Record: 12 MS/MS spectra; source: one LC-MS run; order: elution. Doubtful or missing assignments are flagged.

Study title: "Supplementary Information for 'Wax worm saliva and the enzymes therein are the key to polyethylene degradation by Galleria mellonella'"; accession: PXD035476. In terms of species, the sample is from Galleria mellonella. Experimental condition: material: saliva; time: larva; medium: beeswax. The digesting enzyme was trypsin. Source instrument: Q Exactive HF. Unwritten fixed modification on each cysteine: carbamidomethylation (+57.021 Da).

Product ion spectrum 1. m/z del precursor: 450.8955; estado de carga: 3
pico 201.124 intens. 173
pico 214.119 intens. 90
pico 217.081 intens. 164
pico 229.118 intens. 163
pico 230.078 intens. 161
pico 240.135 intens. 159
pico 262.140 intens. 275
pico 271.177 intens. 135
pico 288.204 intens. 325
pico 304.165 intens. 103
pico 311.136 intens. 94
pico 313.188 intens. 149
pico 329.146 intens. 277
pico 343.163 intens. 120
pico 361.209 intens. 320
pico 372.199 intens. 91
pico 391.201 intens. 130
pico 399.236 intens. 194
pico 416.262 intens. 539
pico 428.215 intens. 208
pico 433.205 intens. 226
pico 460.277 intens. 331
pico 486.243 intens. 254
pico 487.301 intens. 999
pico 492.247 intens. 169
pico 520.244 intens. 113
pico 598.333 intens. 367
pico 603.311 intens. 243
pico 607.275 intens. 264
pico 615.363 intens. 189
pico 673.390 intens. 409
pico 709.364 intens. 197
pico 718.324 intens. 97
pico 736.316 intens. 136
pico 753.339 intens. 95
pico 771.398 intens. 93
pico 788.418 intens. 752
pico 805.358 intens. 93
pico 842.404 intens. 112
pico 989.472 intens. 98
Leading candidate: SEKFDEQAQLR
Estimated probability: 99%
Could also be: none close
Precursor mass error: +5.3 ppm; Neutral mass: 1349.665 Da
Explained peaks:
- y4, 487.301
- y3, 416.262
- y5-17, 598.333
- y2, 288.204
- int(EQA), 329.146
- b5, 607.275
- y3-17, 399.236
- y5, 615.363
- b4, 492.247
- b2, 217.081
- int(AQL), 313.188
- b6, 736.316
- y2-17, 271.177
- int(KFD), 391.201
- int(EKFD), 520.244
- y7-17, 842.404
- y8-17, 989.472
- int(EQA-18), 311.136
Further peaks fit a co-eluting peptide: IDNVVVDK [z=2] - b2 229.118, y2 262.140, b3 343.163, y3 361.209, y4 460.277, y6 673.390, y7 788.418

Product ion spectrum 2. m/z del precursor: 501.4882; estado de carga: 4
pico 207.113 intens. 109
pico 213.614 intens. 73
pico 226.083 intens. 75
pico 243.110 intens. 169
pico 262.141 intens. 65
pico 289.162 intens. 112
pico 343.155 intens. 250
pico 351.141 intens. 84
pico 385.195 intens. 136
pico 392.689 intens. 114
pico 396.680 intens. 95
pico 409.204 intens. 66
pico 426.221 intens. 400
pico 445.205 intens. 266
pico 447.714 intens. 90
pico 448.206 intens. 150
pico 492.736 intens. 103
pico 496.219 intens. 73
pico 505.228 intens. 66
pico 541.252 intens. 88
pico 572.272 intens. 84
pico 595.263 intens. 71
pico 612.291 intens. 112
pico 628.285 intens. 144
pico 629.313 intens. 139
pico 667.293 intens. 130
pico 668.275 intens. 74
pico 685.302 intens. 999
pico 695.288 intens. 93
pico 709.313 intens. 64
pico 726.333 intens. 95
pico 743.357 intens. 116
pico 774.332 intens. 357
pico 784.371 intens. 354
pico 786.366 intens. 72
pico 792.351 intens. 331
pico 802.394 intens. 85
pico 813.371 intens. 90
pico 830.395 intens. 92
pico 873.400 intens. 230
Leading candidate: NNRPFNSFNQVGSDHNR
Estimated probability: 99%
Could also be: none close
Precursor mass error: +4.1 ppm; Organism: Galleria mellonella; Neutral mass: 2001.924 Da
Explained peaks:
- y6, 685.302
- y3, 426.221
- y7, 784.371
- y6^2, 343.155
- int(NQ), 243.110
- y8-17^2, 448.206
- y5, 628.285
- b5, 629.313
- b3, 385.195
- y6-18, 667.293
- b6, 743.357
- y7^2, 392.689
- b5-17, 612.291
- y2, 289.162
- b6-17, 726.333
- b7, 830.395
- b7-17, 813.371
- y8-18^2, 447.714
- y4, 541.252
- a7, 802.394
- y6-17, 668.275
- y3^2, 213.614
- int(FNSF), 496.219
- y9-17^2, 505.228

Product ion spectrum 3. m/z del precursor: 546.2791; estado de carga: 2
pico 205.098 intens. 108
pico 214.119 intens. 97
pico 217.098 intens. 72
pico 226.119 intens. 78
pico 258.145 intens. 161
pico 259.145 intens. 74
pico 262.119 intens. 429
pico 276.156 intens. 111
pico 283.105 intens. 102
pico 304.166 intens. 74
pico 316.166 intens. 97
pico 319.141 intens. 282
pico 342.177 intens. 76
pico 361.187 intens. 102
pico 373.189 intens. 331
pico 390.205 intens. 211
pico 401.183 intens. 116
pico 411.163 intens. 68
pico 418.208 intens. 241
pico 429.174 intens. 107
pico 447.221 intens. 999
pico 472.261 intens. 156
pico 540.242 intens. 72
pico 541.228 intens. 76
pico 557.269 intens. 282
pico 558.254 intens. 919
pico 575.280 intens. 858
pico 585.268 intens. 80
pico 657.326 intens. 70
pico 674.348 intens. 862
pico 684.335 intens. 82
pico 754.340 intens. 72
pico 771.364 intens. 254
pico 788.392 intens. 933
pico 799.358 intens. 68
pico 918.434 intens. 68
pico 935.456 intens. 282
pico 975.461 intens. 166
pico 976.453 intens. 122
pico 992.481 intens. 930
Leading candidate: VGFNVQGNEK
Estimated probability: 99%
Could also be: none close
Precursor mass error: +2.7 ppm; Organism: Galleria mellonella; Neutral mass: 1090.544 Da
Explained peaks:
- y4, 447.221
- y7, 788.392
- y9, 992.481
- y5-17, 558.254
- y6, 674.348
- y5, 575.280
- int(FN), 262.119
- int(GFN), 319.141
- y5-18, 557.269
- y8, 935.456
- y7-17, 771.364
- b4, 418.208
- y9-17, 975.461
- y2-18, 258.145
- b4-17, 401.183
- y2, 276.156
- int(GF), 205.098
- int(QGNE), 429.174
- int(FNV), 361.187
- int(NV), 214.119
- int(NVQ), 342.177
- b3, 304.166
- y6-17, 657.326
- y8-17, 918.434

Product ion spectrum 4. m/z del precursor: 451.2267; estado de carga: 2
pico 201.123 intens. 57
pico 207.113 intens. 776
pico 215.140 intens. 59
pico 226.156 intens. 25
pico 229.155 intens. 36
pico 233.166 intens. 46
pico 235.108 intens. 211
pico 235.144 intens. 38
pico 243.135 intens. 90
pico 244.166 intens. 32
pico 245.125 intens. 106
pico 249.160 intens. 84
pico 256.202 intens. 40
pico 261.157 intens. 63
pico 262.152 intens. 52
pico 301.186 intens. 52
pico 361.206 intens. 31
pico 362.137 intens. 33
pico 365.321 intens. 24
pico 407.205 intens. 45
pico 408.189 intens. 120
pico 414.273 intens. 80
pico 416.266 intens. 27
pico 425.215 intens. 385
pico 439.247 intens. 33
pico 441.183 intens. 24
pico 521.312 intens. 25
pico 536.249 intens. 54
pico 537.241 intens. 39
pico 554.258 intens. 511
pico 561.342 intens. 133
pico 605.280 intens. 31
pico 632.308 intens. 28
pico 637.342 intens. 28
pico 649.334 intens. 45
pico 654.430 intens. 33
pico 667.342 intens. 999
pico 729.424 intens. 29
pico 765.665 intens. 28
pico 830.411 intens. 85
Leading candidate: AYLEYSR
Estimated probability: 99%
Could also be: none close
Precursor mass error: +5.2 ppm; Organism: Galleria mellonella; Neutral mass: 900.439 Da
Explained peaks:
- y5, 667.342
- a2, 207.113
- y4, 554.258
- y3, 425.215
- b2, 235.108
- y3-17, 408.189
- y2-17, 245.125
- int(LE), 243.135
- y6, 830.411
- int(LE-28), 215.140
- y4-18, 536.249
- y2, 262.152
- y3-18, 407.205
- y5-18, 649.334

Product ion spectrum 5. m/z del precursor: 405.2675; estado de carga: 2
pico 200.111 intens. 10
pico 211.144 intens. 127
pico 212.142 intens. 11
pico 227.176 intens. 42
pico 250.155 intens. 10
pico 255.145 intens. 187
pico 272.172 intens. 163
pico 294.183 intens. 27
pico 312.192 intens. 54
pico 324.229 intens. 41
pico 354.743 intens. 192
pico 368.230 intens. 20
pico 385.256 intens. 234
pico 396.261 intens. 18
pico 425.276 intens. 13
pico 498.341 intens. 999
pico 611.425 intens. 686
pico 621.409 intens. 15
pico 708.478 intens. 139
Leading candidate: TPIIIPR
Estimated probability: 99%
Could also be: none close
Precursor mass error: +4.2 ppm; Neutral mass: 808.520 Da
Explained peaks:
- y4, 498.341
- y5, 611.425
- y3, 385.256
- y6^2, 354.743
- y2-17, 255.145
- y2, 272.172
- y6, 708.478
- int(PI), 211.144
- b3, 312.192
- int(II), 227.176
- int(PII), 324.229
- b3-18, 294.183
- y3-17, 368.230
- precursor-18^2, 396.261
- b4, 425.276

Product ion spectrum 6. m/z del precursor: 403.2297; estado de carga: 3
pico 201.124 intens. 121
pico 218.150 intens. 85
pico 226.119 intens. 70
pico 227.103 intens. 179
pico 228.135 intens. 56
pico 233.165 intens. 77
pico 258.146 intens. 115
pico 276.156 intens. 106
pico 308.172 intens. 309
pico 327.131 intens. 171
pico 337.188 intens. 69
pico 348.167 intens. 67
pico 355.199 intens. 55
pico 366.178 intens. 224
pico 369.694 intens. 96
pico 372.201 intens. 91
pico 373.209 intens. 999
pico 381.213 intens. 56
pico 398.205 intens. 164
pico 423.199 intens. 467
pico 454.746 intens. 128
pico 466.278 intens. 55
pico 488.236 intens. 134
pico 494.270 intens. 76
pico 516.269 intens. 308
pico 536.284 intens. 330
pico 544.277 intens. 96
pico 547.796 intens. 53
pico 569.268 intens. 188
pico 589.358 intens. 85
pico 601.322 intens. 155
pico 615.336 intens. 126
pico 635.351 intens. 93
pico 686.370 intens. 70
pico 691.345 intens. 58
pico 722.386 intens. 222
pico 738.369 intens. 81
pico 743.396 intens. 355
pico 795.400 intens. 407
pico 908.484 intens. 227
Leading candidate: LSVIGHLDPEK
Estimated probability: 99%
Could also be: none close
Precursor mass error: +5.3 ppm; Neutral mass: 1206.667 Da
Explained peaks:
- y3, 373.209
- int(GHLD), 423.199
- y7, 795.400
- int(IGH), 308.172
- y8, 908.484
- int(HLD), 366.178
- int(PE), 227.103
- y7^2, 398.205
- y5, 601.322
- y4, 488.236
- y8^2, 454.746
- b2, 201.124
- y2-18, 258.146
- y2, 276.156
- y6^2, 369.694
- y3-18, 355.199
- y10^2, 547.796
Further peaks fit a co-eluting peptide: NKPNDVVVGAVGHFR [z=4] - y4 516.269, b5 569.268, y5 615.336, y6 686.370, y7 743.396

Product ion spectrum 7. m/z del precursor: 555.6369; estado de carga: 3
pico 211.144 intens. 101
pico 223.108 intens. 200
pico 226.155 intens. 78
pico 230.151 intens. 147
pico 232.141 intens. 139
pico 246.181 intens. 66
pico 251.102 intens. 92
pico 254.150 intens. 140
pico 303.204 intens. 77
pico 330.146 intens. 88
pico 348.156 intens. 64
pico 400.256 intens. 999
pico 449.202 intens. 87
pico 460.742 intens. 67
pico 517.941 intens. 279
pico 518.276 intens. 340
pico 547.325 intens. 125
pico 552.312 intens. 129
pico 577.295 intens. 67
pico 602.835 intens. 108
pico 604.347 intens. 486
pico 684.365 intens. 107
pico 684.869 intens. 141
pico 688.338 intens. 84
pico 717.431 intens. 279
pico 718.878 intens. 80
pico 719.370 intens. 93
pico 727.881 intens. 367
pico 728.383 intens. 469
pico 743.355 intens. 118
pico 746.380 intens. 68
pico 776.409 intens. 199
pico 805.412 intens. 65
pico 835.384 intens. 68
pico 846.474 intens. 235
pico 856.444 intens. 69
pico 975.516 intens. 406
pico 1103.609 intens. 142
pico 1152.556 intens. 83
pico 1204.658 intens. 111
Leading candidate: LPSYTKEELGFPGVK
Estimated probability: 99%
Could also be: none close
Precursor mass error: +4.0 ppm; Organism: Galleria mellonella; Neutral mass: 1663.889 Da
Explained peaks:
- y4, 400.256
- y6, 604.347
- y13^2 M+1, 728.383
- y9, 975.516
- y13^2, 727.881
- y14^3 M+1, 518.276
- y14^3, 517.941
- y7, 717.431
- y8, 846.474
- int(SY-28), 223.108
- y14^2, 776.409
- int(TK), 230.151
- y10, 1103.609
- y12^2 M+1, 684.869
- int(PGV), 254.150
- y10^2, 552.312
- y5, 547.325
- y11, 1204.658
- y11^2, 602.835
- y12^2, 684.365
- b2, 211.144
- y13-17^2, 719.370
- int(SY), 251.102
- int(PSY-18), 330.146
- int(PSYT), 449.202
- y13-18^2, 718.878
- y3, 303.204
- int(PSYTK), 577.295
- y2, 246.181
- int(PSY), 348.156

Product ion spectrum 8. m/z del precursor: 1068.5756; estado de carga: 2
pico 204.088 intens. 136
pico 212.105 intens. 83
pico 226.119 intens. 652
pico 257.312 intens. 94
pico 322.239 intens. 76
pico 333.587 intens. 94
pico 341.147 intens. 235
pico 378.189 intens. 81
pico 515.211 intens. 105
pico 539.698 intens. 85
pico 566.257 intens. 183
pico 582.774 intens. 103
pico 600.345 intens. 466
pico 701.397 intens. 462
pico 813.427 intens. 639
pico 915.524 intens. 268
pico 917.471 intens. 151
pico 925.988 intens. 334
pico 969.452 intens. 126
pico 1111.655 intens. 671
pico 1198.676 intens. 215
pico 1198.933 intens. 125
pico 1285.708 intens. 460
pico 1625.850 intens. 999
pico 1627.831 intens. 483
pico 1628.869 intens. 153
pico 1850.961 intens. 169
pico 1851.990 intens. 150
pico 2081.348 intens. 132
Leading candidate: VSVPQPNESSPVTITPSGAIR
Estimated probability: 90%
Could also be: none close
Precursor mass error: +6.7 ppm; Organism: Galleria mellonella; Neutral mass: 2135.137 Da
Explained peaks:
- y16, 1625.850
- y11, 1111.655
- int(PQ), 226.119
- y16^2, 813.427
- y6, 600.345
- y7, 701.397
- y13, 1285.708
- y18^2, 925.988
- y9, 915.524
- int(PNE), 341.147
- y12, 1198.676
- int(PQPNE), 566.257
- y18, 1850.961
- y18-17^2, 917.471
- int(PNESS), 515.211
- int(PN), 212.105

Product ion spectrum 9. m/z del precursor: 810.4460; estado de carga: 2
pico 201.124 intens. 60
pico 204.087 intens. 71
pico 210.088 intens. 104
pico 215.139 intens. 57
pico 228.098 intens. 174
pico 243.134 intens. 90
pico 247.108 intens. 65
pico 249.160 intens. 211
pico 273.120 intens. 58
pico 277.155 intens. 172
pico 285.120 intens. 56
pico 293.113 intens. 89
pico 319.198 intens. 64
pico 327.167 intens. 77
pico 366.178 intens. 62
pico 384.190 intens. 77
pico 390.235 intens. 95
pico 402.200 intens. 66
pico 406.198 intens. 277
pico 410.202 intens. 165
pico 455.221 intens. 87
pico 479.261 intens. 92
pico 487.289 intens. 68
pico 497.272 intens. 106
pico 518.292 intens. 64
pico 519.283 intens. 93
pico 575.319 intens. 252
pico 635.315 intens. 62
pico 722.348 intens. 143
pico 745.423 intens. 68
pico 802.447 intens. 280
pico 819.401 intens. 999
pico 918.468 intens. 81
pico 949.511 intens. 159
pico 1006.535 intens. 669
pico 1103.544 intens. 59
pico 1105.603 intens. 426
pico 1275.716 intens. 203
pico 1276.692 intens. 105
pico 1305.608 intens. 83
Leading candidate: GSTVGIVGFGGIGQATAK
Estimated probability: 99%
Could also be: none close
Precursor mass error: +5.9 ppm; Organism: Galleria mellonella; Neutral mass: 1618.877 Da
Explained peaks:
- y11, 1006.535
- y12, 1105.603
- y9, 802.447
- y6, 575.319
- y14, 1275.716
- b3-18, 228.098
- y10, 949.511
- b6-18, 497.272
- y4, 390.235
- b4-18, 327.167
- b5-18, 384.190
- y8, 745.423
- b5, 402.200
- y3, 319.198
- y5, 518.292
- y2-17, 201.124

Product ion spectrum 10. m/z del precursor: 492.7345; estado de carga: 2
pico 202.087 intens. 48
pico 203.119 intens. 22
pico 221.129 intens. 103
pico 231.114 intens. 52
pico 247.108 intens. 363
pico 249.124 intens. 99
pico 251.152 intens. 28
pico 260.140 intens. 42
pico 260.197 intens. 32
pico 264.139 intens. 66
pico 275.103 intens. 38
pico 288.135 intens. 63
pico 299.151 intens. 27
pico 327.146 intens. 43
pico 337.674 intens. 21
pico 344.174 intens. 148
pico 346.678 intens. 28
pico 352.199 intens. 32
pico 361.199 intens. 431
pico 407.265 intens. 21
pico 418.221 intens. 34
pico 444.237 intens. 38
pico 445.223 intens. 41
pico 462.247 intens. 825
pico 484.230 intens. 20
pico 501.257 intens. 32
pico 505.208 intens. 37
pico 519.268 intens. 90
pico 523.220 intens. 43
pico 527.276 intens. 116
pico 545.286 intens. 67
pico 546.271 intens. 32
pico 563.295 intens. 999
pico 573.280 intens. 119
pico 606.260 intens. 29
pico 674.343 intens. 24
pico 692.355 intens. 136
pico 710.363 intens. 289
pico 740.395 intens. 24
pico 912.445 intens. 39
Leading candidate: [-17.0265]-QYFTTWR
Estimated probability: 99%
Could also be: none close
Precursor mass error: +4.4 ppm; Organism: Galleria mellonella; Neutral mass: 983.454 Da
Explained peaks:
- y4, 563.295
- y3, 462.247
- y2, 361.199
- a2, 247.108
- y5, 710.363
- y2-17, 344.174
- y5-18, 692.355
- int(FT-28), 221.129
- int(FT), 249.124
- y4-18, 545.286
- int(TW), 288.135
- int(FT-18), 231.114
- b4, 523.220
- int(TW-28), 260.140
- y3-17, 445.223
- b2, 275.103
- y3-18, 444.237
- b4-18, 505.208
- y4-17, 546.271
- b5-18, 606.260
- y5-18^2, 346.678

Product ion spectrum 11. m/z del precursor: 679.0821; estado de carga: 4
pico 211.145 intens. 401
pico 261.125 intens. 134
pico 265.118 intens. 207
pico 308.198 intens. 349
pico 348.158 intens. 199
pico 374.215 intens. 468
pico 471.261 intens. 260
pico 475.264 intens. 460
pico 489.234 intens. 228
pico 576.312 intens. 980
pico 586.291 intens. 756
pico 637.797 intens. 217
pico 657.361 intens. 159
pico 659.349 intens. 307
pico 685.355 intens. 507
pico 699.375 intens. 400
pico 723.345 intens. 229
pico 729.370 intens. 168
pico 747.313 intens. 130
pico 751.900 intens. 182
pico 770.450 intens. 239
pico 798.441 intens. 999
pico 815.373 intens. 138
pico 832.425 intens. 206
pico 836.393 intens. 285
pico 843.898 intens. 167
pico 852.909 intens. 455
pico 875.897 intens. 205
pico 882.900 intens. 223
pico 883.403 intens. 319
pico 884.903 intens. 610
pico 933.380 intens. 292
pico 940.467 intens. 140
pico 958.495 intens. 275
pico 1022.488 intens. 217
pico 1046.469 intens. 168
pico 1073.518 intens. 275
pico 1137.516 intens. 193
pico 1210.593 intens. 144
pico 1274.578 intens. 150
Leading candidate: IPPIYDVFPSYFHNGEIYDDSPK
Estimated probability: 55%
Could also be: IPPIYDVFPSYFHNGEIM[+15.9949]TTAQR at M+1 - 35%
Different peptides fit this precursor.
Neutral mass: 2712.299 Da
Explained peaks, assuming the first:
- b7, 798.441
- int(PPIYD), 586.291
- y15^2, 884.903
- b2, 211.145
- b6, 699.375
- b3, 308.198
- int(PPIY), 471.261
- a7, 770.450
- int(PIYD), 489.234
- y11^2, 637.797
- y15-18^2, 875.897
- int(PSY), 348.158
- y10, 1137.516
- y11, 1274.578

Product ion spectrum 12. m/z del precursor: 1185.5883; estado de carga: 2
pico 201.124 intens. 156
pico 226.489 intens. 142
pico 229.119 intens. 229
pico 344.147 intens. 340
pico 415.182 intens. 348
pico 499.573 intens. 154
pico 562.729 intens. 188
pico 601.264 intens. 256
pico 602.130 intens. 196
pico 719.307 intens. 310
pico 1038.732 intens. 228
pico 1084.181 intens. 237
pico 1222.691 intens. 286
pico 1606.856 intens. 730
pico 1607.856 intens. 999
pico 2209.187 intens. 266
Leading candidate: DLDAWYPTWSQSALLVDYVK
Estimated probability: 90%
Could also be: none close
Precursor mass error: +1.7 ppm; Organism: Galleria mellonella; Neutral mass: 2369.162 Da
Explained peaks:
- y14 M+1, 1607.856
- y14, 1606.856
- b4, 415.182
- b3, 344.147
- b5, 601.264
- b2, 229.119
- a2, 201.124